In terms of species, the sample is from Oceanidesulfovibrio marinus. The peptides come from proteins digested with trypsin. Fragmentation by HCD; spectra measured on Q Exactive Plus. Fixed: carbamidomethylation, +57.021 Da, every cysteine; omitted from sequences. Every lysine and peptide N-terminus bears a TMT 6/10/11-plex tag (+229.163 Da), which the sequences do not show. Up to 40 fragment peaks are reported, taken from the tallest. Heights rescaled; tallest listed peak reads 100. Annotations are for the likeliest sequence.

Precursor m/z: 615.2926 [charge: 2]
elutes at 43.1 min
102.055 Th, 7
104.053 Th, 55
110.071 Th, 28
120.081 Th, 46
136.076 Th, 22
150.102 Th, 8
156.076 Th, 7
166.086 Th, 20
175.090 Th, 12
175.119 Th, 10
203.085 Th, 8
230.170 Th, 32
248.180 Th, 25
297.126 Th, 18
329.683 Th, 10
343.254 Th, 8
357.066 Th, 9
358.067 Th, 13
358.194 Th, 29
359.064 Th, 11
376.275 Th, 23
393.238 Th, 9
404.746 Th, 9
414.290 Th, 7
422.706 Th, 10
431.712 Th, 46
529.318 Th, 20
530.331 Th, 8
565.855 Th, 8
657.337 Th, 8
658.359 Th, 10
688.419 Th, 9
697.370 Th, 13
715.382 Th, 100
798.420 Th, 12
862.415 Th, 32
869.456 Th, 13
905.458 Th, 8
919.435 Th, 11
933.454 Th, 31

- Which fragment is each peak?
  y1 +F = 166.09, y2 +M = 297.13, b1 +L = 343.25, b2 +A = 414.29, b3 +D = 529.32, b4 +E = 658.36, b5 +G = 715.38, b6 +M[+15.9949] = 862.42, b7 +A = 933.45, b5-H2O = 697.37, b6-CH4SO = 798.42, b7-CH4SO = 869.46, a7 = 905.46, internal AM-CO = 175.09, internal AM = 203.09, E immonium = 102.06, M immonium = 104.05, F immonium = 120.08, cleaved tag = 230.17

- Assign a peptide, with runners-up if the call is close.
  * LADEGM[+15.9949]AMF | secure

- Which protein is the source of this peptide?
  Arylsulfatase (E8L03_07205, A0ABX6NNJ0), residues 62 to 70.

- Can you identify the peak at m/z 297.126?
  The peak at m/z 297.126 is assigned to y2, which represents the last 2 residues (MF), charge 1+.